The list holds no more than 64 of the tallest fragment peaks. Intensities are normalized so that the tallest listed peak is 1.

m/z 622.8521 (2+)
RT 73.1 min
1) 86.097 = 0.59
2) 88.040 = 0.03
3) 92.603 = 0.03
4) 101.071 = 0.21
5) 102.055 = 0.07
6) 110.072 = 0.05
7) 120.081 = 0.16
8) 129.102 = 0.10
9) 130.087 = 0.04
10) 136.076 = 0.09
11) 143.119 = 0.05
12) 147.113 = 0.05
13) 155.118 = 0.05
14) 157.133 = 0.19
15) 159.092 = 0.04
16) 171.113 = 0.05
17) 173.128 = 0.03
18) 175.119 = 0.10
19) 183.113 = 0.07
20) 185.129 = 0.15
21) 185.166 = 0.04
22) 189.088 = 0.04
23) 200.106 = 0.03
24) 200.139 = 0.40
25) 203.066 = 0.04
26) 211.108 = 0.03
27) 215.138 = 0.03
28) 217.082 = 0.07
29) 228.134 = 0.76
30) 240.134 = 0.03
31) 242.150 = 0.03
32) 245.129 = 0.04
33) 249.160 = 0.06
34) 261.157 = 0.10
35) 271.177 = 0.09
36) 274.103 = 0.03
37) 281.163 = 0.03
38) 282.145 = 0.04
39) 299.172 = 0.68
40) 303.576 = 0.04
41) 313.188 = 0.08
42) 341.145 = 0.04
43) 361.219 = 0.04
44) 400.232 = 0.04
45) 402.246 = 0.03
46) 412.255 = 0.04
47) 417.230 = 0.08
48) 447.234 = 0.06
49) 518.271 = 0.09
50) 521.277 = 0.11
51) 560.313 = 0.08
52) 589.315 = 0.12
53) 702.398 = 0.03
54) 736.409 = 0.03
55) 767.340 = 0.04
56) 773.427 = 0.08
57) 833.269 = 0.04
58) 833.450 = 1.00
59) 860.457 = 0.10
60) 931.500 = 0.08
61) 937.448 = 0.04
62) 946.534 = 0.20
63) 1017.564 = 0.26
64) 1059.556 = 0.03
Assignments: 175.119 = y1 | 361.219 = y3 | 833.450 = y7 | 417.230 = y7²⁺ | 946.534 = y8 | 1017.564 = y9 | 228.134 = b2 | 299.172 = b3 | 412.255 = b4 | 211.108 = b2-NH3 | 281.163 = b3-H2O | 282.145 = b3-NH3 | 200.139 = a2 | 271.177 = a3 | 157.133 = LA-CO internal | 185.129 = LA internal | 245.129 = PF internal | 86.097 = imm L/I | 102.055 = imm E | 120.081 = imm F
Candidate peptides:
1) NLALPFVEVSR [99%]
Chemical formula: C57H93N15O16
Error: -2.3 ppm
Matched intensity: 66%
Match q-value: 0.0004

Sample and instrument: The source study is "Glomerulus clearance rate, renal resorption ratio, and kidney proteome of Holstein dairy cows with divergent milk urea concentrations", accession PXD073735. The sample derives from Bos taurus. Recorded for this sample: strain: German Holstein; material: kidney cortex and medulla; medium: total mixed ration, 15% crude protein. The protease used was trypsin. Spectra were acquired on Q Exactive HF.